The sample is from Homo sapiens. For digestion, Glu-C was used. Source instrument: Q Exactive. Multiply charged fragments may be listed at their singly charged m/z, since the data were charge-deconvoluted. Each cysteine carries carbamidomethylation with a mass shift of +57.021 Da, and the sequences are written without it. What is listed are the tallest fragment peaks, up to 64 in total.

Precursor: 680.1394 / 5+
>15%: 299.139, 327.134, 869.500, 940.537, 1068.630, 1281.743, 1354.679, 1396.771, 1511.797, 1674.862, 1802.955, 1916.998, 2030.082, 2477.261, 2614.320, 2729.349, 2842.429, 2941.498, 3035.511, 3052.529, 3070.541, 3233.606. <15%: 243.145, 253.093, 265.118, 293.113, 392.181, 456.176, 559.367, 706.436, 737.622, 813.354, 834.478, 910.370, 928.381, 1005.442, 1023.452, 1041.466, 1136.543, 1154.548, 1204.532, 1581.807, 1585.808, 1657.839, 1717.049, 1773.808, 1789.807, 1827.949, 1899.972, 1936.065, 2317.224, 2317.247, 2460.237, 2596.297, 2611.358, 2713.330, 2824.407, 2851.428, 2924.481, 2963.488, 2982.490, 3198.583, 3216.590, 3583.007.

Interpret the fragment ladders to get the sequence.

The precursor sits at m/z 680.1394 with charge 5+, so the neutral mass is 3395.661 Da.

y series, C-terminal end first, starting from the mass of water plus a proton (19.018):
y ion 559.367: +540.349 = a gap of unknown composition
y ion 706.436: +147.069 = F
y ion 869.500: +163.064 = Y
y ion 940.537: +71.037 = A
y ion 1068.630: +128.093 = K
y ion 1281.743: +213.113 = possibly G + R, or N + V (order not shown)
y ion 1396.771: +115.028 = D
y ion 1511.797: +115.026 = D
y ion 1674.862: +163.065 = Y
y ion 1802.955: +128.093 = K
y ion 1916.998: +114.043 = N
y ion 2030.082: +113.084 = L/I
y ion 2317.224: +287.142 = possibly M + R, or T + W (order not shown)
y ion 2477.261: +160.037 = C(+57.02)
y ion 2614.320: +137.059 = H
y ion 2729.349: +115.029 = D
y ion 2842.429: +113.080 = L/I
y ion 2941.498: +99.069 = V
y ion 3070.541: +129.043 = E
y ion 3233.606: +163.065 = Y
From the last y ion up to MH+: 163.06 = Y

We read the b series from the N-terminus, starting from a proton (1.007):
b2 327.134: +326.127 = a gap consistent with Y + Y
b3 456.176: +129.042 = E

Partial sequence: YYEVLDHC<gap 287.142>LNKYDD<gap 213.113>KAYF<gap 540.349>. L = Leu or Ile.

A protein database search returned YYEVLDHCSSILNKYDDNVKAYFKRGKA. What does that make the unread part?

SSI weighs 287.148, for the gap of 287.142.
NV weighs 213.111, for the gap of 213.113.
KRGKA weighs 540.350, for the gap of 540.349.
Calculated mass 3395.661 Da; observed 3395.661 Da.

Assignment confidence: near certain, 99%
Labelled peaks: 243.145 internal NK; 253.093 internal DH; 265.118 internal YE-28; 293.113 internal YE; 299.139 a2; 327.134 b2; 392.181 internal YEV; 456.176 b3; 559.367 y5; 706.436 y6; 869.500 y7; 940.537 y8; 1068.630 y9; 1281.743 y11; 1396.771 y12; 1511.797 y13; 1657.839 y14-17; 1674.862 y14; 1802.955 y15; 1899.972 y16-17; 1916.998 y16; 2030.082 y17; 2317.224 y20; 2460.237 y21-17; 2477.261 y21; 2596.297 y22-18; 2614.320 y22; 2729.349 y23; 2824.407 y24-18; 2842.429 y24; 2924.481 y25-17; 2941.498 y25; 3052.529 y26-18; 3070.541 y26; 3216.590 y27-17; 3233.606 y27